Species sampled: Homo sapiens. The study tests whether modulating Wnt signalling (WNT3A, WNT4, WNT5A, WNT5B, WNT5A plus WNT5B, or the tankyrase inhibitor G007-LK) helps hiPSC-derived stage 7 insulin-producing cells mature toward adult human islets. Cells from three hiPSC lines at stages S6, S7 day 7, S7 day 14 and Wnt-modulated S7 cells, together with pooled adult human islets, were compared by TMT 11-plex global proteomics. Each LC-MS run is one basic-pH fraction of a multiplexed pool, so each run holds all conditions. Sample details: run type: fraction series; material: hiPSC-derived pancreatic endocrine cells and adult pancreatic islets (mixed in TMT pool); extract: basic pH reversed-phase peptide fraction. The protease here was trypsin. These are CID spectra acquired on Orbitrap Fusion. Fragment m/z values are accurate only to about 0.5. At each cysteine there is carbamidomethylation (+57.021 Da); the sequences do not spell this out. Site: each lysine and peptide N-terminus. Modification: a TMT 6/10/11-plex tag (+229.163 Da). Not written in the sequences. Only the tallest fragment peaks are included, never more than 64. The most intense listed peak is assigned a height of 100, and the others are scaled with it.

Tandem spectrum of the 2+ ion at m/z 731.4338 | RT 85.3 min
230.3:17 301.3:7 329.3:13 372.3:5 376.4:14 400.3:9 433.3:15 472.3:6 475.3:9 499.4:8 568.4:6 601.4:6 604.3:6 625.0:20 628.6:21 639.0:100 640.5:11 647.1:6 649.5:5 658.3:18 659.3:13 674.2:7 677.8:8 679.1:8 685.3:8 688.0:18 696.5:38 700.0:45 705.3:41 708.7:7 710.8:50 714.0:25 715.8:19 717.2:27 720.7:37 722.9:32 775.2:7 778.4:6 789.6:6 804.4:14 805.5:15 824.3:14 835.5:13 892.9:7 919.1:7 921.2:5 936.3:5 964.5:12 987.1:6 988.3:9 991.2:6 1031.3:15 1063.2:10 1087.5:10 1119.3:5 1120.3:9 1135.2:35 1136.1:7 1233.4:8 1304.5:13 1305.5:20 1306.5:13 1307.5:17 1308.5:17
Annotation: 376.4 y1, 472.3 b2, 475.3 y2, 604.3 y3, 658.3 b4, 717.2 y4, 804.4 y5
Sequences that fit:
1. LEADSLEVK [confident]
PTMs: only the fixed ones | Calculated mass: 1460.8492 Da | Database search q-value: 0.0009 | Protein match: Early endosome antigen 1 (EEA1, Q15075) | Measured neutral mass: 1460.853 Da | Order not fixed by the main ion series: L1-E2, A3-D4